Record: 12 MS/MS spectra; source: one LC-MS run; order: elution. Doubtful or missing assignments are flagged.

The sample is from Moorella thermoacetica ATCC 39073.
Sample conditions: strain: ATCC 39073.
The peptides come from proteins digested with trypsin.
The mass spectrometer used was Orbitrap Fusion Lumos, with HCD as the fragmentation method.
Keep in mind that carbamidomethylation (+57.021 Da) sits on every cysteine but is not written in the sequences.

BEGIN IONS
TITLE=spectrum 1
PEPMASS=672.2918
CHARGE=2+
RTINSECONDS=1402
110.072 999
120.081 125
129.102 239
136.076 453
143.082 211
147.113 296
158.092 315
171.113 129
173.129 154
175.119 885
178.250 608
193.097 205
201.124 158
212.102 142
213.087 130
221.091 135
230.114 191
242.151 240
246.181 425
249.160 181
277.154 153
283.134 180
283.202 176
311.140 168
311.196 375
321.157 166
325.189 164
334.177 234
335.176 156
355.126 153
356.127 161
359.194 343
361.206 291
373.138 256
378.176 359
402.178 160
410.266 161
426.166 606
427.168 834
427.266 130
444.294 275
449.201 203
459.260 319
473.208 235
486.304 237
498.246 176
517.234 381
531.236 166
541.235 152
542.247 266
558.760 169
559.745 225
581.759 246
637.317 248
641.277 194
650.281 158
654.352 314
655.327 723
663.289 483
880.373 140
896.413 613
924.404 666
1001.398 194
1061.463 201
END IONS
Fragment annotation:
* 110.072 = H immonium
* 136.076 = Y immonium
* 143.082 = b2
* 212.102 = b3-H2O
* 230.114 = b3
* 325.189 = b4-H2O
* 402.178 = y3-H2O
* 531.236 = b11^2
* 581.759 = b12^2
* 663.289 = parent-H2O^2
* 896.413 = a10
* 924.404 = b10
* 1001.398 = y9
* 1061.463 = b11
Possible identities:
  AASLNETGSAHTY, carrying a sodium ion in place of a proton (+21.982 Da) at an undetermined site, 0.90

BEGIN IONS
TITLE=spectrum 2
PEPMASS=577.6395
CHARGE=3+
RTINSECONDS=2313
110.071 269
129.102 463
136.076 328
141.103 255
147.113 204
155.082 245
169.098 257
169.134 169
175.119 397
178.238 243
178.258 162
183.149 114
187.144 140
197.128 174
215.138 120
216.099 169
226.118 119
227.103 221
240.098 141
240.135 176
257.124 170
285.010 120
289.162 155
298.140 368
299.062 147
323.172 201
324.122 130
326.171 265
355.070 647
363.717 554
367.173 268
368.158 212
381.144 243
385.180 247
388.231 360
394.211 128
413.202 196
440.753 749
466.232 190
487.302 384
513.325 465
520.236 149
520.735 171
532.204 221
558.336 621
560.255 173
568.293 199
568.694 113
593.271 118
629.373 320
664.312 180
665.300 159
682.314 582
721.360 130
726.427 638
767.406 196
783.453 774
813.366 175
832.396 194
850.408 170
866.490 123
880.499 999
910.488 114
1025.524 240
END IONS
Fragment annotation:
* 141.103 = internal AP-CO
* 155.082 = internal PG
* 169.098 = internal AP
* 175.119 = y1
* 226.118 = internal QP
* 227.103 = internal PE
* 240.098 = b2-NH3
* 240.135 = internal APA
* 257.124 = b2
* 289.162 = y3
* 298.140 = internal PEA
* 323.172 = internal PAPG
* 363.717 = y8^2
* 367.173 = b3-H2O
* 368.158 = b3-NH3
* 385.180 = b3
* 388.231 = y4
* 394.211 = internal PGPAA
* 440.753 = y10^2
* 466.232 = internal PEAPA
* 487.302 = y5
* 558.336 = y6
* 593.271 = b5-H2O
* 629.373 = y7
* 664.312 = b6-H2O
* 682.314 = b6
* 726.427 = y8
* 783.453 = y9
* 832.396 = b8-H2O
* 850.408 = b8
* 880.499 = y10
Possible identities:
  QQQPEAPAPGPAAVVGGR at M+1, 0.99
Modifications: none
Share of listed intensity explained: 60%

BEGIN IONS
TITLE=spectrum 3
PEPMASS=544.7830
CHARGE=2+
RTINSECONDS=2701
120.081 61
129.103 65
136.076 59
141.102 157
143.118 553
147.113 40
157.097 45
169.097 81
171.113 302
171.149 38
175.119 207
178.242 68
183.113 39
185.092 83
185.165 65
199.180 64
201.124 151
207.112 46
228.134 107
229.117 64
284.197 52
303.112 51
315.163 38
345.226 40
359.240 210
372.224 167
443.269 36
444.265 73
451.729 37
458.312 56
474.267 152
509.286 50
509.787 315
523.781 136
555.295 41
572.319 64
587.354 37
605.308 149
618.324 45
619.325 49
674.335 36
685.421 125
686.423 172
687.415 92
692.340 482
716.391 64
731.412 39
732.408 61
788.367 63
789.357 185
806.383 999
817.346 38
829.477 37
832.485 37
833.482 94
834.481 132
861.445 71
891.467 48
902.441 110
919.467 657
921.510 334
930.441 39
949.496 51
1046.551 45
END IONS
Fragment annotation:
* 175.119 = y1
* 201.124 = a2
* 229.117 = b2
* 618.324 = y5
* 731.412 = y6
Possible identities:
  DLEIDTVQR, 0.50
  none of these, 0.50

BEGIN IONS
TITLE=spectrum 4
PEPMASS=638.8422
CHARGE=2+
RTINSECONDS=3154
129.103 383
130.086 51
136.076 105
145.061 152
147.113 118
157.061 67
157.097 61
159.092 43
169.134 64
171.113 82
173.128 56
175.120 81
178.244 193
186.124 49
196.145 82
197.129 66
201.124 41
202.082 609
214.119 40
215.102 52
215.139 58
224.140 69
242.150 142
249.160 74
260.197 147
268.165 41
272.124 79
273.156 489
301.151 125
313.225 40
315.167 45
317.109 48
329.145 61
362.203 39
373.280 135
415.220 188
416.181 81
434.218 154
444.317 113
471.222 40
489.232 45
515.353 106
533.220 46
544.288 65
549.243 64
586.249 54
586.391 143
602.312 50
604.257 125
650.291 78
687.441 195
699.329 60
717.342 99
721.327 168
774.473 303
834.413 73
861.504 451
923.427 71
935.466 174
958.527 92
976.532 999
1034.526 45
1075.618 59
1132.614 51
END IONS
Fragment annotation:
* 129.103 = y1-H2O
* 130.086 = y1-NH3
* 145.061 = b2
* 147.113 = y1
* 157.097 = internal GV
* 202.082 = b3
* 214.119 = internal GGV
* 215.102 = internal VD
* 260.197 = y2
* 272.124 = internal GVD
* 273.156 = a4
* 301.151 = b4
* 315.167 = internal TAAA
* 329.145 = internal GGVD
* 373.280 = y3
* 416.181 = b5
* 444.317 = y4
* 515.353 = y5
* 586.391 = y6
* 687.441 = y7
* 774.473 = y8
* 861.504 = y9
* 958.527 = y10-H2O
* 976.532 = y10
* 1132.614 = y12
Possible identities:
  SGGVDSSTAAALLK, 0.99
Modifications: none
Mass error: +2.2 ppm
Share of listed intensity explained: 62%

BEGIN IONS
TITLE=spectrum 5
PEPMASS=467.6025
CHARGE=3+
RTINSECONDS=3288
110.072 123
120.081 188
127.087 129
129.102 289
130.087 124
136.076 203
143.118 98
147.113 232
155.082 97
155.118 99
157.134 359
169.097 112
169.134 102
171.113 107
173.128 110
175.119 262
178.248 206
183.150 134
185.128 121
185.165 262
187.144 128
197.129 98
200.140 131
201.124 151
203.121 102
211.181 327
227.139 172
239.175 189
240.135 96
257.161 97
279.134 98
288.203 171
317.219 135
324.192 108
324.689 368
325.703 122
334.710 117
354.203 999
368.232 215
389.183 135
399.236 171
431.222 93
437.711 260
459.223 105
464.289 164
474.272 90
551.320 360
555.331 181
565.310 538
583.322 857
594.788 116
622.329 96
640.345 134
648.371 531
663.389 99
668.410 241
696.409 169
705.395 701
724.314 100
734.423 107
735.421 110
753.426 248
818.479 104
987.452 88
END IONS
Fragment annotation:
* 120.081 = F immonium
* 127.087 = b2-NH3^2
* 129.102 = y1-H2O
* 130.087 = y1-NH3
* 143.118 = internal LG-CO
* 147.113 = y1
* 155.082 = internal GP
* 171.113 = internal LG
* 173.128 = internal SL-CO
* 201.124 = internal SL
* 240.135 = b4-NH3^2
* 317.219 = y3
* 324.689 = y6^2
* 389.183 = internal GPSF
* 399.236 = b3
* 464.289 = y4
* 551.320 = y5
* 565.310 = b5-H2O
* 583.322 = b5
* 648.371 = y6
* 668.410 = a6
* 696.409 = b6
* 705.395 = y7
* 735.421 = b7-H2O
* 753.426 = b7
* 818.479 = y8
Possible identities:
  LREPSLGPSFGIK, 0.99
Modifications: none
Mass error: +2.4 ppm
Share of listed intensity explained: 50%

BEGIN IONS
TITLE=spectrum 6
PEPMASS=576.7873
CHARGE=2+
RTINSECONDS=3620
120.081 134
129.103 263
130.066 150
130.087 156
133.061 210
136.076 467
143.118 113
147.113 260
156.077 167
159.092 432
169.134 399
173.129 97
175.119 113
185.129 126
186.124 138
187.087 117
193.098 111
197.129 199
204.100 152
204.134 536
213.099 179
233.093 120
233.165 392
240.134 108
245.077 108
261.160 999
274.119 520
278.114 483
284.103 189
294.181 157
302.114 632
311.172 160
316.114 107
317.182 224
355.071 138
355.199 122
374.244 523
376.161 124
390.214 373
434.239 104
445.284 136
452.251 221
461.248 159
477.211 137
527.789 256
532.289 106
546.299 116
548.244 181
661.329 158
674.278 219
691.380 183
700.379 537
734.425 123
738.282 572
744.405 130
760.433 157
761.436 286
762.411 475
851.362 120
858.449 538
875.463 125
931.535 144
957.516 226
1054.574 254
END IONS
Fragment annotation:
* 136.076 = Y immonium
* 156.077 = y1
* 213.099 = y2
* 278.114 = b2
* 376.161 = y3
* 477.211 = y4
* 548.244 = y5
* 661.329 = y6
* 875.463 = y8
Possible identities:
  YNLTIATYGH, 0.90
Modifications: none
Mass error: -0.9 ppm
Share of listed intensity explained: 13%

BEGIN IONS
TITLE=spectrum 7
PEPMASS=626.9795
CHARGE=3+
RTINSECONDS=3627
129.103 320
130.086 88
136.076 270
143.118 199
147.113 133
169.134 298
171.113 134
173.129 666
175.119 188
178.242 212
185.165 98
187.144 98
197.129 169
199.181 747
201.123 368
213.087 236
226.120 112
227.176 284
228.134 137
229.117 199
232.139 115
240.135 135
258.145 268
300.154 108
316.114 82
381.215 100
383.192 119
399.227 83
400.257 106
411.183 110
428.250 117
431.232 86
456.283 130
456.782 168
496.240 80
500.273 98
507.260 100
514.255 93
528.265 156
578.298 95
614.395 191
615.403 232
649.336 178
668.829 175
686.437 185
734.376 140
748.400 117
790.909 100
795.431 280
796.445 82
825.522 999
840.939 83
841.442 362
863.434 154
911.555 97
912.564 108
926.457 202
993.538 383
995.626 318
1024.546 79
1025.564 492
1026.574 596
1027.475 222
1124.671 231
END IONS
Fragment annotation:
* 129.103 = y1-H2O
* 130.086 = y1-NH3
* 147.113 = y1
* 173.129 = a2
* 201.123 = b2
* 228.134 = internal GIG
* 240.135 = b3-H2O
* 258.145 = b3
* 383.192 = internal IGDP
* 400.257 = a5
* 428.250 = b5
* 456.283 = y4-H2O
* 668.829 = y12^2
* 795.431 = y7
* 993.538 = y9
Possible identities:
  SLGIGDPDMPTPSHVIDK, 0.90
Modifications: none
Mass error: -1.4 ppm
Share of listed intensity explained: 26%
Source protein: LL-diaminopimelate aminotransferase (dapL, Q2RK33)

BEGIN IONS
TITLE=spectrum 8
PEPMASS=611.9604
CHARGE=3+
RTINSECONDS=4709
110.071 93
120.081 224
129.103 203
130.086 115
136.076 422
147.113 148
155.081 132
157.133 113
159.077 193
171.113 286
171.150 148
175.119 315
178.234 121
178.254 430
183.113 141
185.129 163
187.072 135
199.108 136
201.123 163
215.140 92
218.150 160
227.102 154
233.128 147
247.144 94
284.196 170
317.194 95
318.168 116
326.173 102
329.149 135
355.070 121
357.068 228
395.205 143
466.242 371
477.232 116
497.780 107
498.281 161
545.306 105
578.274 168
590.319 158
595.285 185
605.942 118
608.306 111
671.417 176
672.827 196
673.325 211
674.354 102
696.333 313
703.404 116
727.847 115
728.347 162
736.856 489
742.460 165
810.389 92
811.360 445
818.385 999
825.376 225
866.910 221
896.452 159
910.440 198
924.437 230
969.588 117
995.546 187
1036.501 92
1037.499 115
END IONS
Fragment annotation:
* 136.076 = Y immonium
* 157.133 = internal LA-CO
* 171.113 = a2
* 175.119 = y1
* 185.129 = internal LA
* 199.108 = b2
* 284.196 = internal LAV
* 395.205 = y3
* 466.242 = y4
* 578.274 = y15^3
* 595.285 = y5
* 672.827 = y12^2
* 673.325 = y12^2 iso1
* 696.333 = y6
* 727.847 = y13-H2O^2
* 728.347 = y13-NH3^2
* 736.856 = y13^2
* 811.360 = y7
* 818.385 = y14^2
* 825.376 = b7
* 866.910 = y15^2
Possible identities:
  TPYQELAVVDTEAYGR plus a sodium ion in place of a proton (+21.982 Da), site not determined, 0.90

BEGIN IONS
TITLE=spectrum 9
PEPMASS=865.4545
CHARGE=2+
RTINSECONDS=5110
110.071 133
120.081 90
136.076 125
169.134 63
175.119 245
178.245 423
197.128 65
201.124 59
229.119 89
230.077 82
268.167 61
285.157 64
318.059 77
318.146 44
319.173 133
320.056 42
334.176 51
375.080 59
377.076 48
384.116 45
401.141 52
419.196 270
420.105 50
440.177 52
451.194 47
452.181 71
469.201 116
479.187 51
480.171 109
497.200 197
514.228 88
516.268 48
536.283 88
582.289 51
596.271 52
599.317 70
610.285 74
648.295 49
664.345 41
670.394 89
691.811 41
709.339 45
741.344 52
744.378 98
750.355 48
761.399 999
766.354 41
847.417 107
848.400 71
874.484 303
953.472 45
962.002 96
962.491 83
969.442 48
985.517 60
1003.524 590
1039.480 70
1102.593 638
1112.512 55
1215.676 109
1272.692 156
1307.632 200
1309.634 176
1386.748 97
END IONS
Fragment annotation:
* 175.119 = y1
* 201.124 = a2
* 229.119 = b2
* 230.077 = internal N[Deamidated]N
* 285.157 = internal NGL
* 401.141 = internal N[Deamidated]NNG
* 440.177 = b4-NH3
* 497.200 = b5-NH3
* 514.228 = b5
* 610.285 = b6-NH3
* 664.345 = y6
* 744.378 = y7-NH3
* 761.399 = y7
* 874.484 = y8
* 985.517 = y9-H2O
* 1003.524 = y9
* 1102.593 = y10
* 1215.676 = y11
* 1272.692 = y12
* 1386.748 = y13
Possible identities:
  IN[Deamidated]NNGLVEIPMGTSLR at M+1, 0.90
Modifications: deamidation on N2
Share of listed intensity explained: 52%

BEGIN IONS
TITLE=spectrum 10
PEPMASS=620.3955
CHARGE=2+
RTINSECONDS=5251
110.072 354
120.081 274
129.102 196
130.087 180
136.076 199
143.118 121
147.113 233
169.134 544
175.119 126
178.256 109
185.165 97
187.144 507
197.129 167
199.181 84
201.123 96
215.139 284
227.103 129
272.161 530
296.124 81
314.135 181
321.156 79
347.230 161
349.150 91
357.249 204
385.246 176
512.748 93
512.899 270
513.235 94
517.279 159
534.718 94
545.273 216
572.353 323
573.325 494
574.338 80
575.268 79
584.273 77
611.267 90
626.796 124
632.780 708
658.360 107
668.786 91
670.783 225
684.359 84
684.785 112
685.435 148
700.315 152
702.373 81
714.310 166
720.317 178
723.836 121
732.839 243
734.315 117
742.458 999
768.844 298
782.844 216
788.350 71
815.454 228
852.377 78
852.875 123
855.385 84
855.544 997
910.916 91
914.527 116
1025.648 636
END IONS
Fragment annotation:
* 143.118 = K(ac) immonium
* 175.119 = y1
* 187.144 = a2
* 197.129 = b2-H2O
* 215.139 = b2
* 272.161 = b3
* 357.249 = a4
* 385.246 = b4
* 572.353 = y5
* 685.435 = y6
* 742.458 = y7
* 855.544 = y8
* 1025.648 = y10
Possible identities:
  TLGIIGLGK[Acetyl]IGR, 0.90
Modifications: acetylation on K9
Mass error: +4.3 ppm
Share of listed intensity explained: 38%

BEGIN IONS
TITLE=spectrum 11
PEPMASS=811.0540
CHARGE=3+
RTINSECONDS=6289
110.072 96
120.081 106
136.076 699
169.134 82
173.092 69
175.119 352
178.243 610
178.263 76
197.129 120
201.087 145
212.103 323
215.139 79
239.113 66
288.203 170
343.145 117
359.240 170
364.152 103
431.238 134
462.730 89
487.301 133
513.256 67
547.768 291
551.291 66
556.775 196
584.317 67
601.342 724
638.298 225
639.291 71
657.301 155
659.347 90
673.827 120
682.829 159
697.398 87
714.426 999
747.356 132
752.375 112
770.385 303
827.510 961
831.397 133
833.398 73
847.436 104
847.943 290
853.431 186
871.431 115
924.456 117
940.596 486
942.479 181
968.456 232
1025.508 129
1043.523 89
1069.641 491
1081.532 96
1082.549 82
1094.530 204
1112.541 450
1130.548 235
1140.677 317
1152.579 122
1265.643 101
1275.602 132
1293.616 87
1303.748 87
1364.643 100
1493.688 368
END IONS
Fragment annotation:
* 110.072 = H immonium
* 120.081 = F immonium
* 175.119 = y1
* 431.238 = y3
* 659.347 = y5
* 831.397 = y7
* 847.436 = y15^2
* 847.943 = y15^2 iso1
* 968.456 = y8
* 1043.523 = y18^2
* 1081.532 = y9
* 1152.579 = y10
Possible identities:
  MDPNMFPVMTLALHGDLDQQR at M+2, 0.90
Modifications: none
Share of listed intensity explained: 14%

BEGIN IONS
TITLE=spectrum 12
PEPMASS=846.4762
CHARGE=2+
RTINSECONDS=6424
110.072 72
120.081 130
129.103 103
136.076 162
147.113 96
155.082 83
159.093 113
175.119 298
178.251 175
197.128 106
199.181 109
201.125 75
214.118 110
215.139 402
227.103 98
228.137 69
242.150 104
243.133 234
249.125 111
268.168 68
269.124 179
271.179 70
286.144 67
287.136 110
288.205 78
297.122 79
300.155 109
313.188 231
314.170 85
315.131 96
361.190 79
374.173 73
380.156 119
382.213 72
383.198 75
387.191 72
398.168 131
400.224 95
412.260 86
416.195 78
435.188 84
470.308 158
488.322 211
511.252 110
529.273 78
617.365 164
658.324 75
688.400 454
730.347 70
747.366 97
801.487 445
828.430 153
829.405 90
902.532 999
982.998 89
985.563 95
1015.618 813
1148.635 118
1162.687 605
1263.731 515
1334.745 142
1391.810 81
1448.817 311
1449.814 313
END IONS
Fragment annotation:
* 120.081 = F immonium
* 175.119 = y1
* 201.125 = internal TV
* 215.139 = a2
* 243.133 = b2
* 249.125 = internal TF
* 271.179 = y2-NH3
* 287.136 = internal GGAT
* 288.205 = y2
* 300.155 = b3
* 314.170 = internal LAE
* 315.131 = internal EGGA
* 470.308 = y4-H2O
* 488.322 = y4
* 511.252 = b6-H2O
* 617.365 = y5
* 658.324 = b7-H2O
* 688.400 = y6
* 801.487 = y7
* 902.532 = y8
* 1015.618 = y9
* 1162.687 = y10
* 1263.731 = y11
* 1391.810 = y13
* 1448.817 = y14
* 1449.814 = y14 iso1
Possible identities:
  LEGGATFLTLAETVIR at M+1, 0.99
Modifications: none
Share of listed intensity explained: 64%
Source protein: RNA polymerase sigma factor SigI (sigI, Q2RHT9)